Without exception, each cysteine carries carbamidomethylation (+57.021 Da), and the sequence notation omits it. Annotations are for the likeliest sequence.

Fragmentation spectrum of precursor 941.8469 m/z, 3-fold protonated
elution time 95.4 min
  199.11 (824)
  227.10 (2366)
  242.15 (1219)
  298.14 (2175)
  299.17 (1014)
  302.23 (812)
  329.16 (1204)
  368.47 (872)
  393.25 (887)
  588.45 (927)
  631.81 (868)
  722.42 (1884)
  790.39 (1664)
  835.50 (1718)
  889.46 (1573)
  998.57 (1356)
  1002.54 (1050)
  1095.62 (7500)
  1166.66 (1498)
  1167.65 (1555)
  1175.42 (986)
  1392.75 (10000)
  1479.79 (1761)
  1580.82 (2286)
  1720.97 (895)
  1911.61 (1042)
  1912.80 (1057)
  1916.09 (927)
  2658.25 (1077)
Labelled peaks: 722.42 y6+, 835.50 y7+ +I, 998.57 y8+ +Y, 1095.62 y9+ +P, 1166.66 y10+ +A, 1392.75 y12+ +PE, 1479.79 y13+ +S, 1580.82 y14+ +T, 329.16 b3+ +AAW, 790.39 b8+, 889.46 b9+ +V, 1002.54 b10+ +L, 199.11 internal-PE-CO, 227.10 internal-PE, 242.15 internal-LQ, 298.14 internal-PEA, 299.17 internal-GGLA, 1167.65 y10+ isotope
Best match: AAWYGGLAVLLQTSPEAPYIYALLSR
Probability correct: 90%
Monoisotopic mass: 2822.5007 Da; Precursor mass error: +6.4 ppm; Share of listed intensity explained: 80%; Bond coverage: 12 of 25; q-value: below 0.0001; Protein: Dipeptidyl peptidase 3 (DPP3, Q9NY33); Taxon: Homo sapiens; Order not fixed by the main ion series: A1-W3, Y4-A8, L11-Q12, P15-E16, Y21-R26

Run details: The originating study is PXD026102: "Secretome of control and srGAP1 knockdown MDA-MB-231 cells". The biological source of the sample is Homo sapiens. The sample: strain: MDA-MB-231; material: conditioned medium (secretome); health: breast cancer; time: 48 h conditioning. The enzyme used for digestion was trypsin. Mass spectrometer: Q Exactive HF.